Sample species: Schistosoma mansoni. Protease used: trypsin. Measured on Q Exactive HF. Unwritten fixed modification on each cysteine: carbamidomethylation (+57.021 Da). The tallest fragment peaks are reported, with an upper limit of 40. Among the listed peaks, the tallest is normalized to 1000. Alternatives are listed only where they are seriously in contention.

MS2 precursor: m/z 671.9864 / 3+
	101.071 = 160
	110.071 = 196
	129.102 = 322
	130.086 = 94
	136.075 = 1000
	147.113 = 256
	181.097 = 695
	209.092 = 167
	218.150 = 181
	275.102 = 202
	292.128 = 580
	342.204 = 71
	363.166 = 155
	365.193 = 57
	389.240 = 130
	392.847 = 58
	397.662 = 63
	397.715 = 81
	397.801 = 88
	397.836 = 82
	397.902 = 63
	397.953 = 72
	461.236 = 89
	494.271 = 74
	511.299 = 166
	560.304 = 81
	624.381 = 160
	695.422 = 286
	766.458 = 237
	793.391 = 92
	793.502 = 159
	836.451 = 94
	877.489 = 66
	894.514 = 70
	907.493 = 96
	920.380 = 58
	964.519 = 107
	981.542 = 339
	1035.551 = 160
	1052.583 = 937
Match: EPTQEEQHQAYIVNEAK (prob. 90%)
PTMs: none | Molecular formula: C86H132N24O32 | Monoisotopic mass: 2012.9439 Da | Matched intensity: 36% | Bond coverage: 7 of 16 | Measured neutral mass: 2012.937 Da
Fragment matches:
	101.071 = 160 = immonium Q
	110.071 = 196 = immonium H
	129.102 = 322 = y1-H2O
	130.086 = 94 = y1-NH3
	136.075 = 1000 = immonium Y
	147.113 = 256 = y1
	181.097 = 695 = none
	209.092 = 167 = b2-H2O
	218.150 = 181 = y2
	275.102 = 202 = none
	292.128 = 580 = none
	342.204 = 71 = none
	363.166 = 155 = none
	365.193 = 57 = none
	389.240 = 130 = none
	392.847 = 58 = none
	397.662 = 63 = none
	397.715 = 81 = none
	397.801 = 88 = none
	397.836 = 82 = none
	397.902 = 63 = none
	397.953 = 72 = none
	461.236 = 89 = y4
	494.271 = 74 = none
	511.299 = 166 = none
	560.304 = 81 = y5
	624.381 = 160 = none
	695.422 = 286 = none
	766.458 = 237 = none
	793.391 = 92 = none
	793.502 = 159 = none
	836.451 = 94 = y7
	877.489 = 66 = none
	894.514 = 70 = none
	907.493 = 96 = y8
	920.380 = 58 = none
	964.519 = 107 = none
	981.542 = 339 = none
	1035.551 = 160 = y9
	1052.583 = 937 = none
Probable co-eluting peptide: YQASQAALNHLK (2+, m/z 672.36): b2 292.13, b3 363.17, y4 511.30, y5 624.38, y6 695.42, y7 766.46, y8 894.51, y9 981.54, y10 1052.58